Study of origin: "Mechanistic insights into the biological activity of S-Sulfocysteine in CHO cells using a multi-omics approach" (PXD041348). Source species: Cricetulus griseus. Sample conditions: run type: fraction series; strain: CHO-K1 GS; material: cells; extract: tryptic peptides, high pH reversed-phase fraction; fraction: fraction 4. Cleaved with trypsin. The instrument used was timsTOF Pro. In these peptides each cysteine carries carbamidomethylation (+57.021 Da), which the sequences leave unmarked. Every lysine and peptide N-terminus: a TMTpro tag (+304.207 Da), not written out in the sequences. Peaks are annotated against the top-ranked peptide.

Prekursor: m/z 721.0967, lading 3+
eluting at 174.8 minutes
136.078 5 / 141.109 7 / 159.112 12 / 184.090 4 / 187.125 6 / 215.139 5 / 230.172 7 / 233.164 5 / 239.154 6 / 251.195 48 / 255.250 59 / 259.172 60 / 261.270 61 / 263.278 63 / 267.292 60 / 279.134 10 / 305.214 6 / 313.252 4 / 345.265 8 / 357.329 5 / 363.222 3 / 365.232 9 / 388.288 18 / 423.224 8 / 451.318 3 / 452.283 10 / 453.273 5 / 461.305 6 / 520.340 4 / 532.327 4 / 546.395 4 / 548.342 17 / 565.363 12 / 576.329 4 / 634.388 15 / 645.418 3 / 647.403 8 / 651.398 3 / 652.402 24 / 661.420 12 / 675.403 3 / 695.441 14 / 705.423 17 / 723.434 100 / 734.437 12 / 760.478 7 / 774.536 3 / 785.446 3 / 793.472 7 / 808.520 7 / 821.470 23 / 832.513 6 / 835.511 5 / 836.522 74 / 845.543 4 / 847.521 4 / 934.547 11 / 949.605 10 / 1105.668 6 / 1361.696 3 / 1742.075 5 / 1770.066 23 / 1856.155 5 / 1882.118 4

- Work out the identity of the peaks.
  [(279.13, "y2"), (452.28, "b1"), (565.36, "b2"), (652.40, "b3"), (723.43, "b4"), (836.52, "b5"), (949.61, "b6"), (1770.07, "b11"), (634.39, "b3-H2O"), (705.42, "b4-H2O"), (1105.67, "b8-H2O"), (695.44, "a4"), (808.52, "a5"), (1742.08, "a11"), (647.40, "int(VDK)"), (661.42, "int(DKI)"), (734.44, "int(SVDK)"), (136.08, "Imm-Y"), (305.21, "whole tag")]

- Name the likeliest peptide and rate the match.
  FLSAIISSVDKIPY (confident, 99%)

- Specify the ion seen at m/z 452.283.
  The peak at m/z 452.283 is the ion b1, which here means the first residue (F), charge 1+.

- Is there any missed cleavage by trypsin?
  Number missed: 1, directly after K11.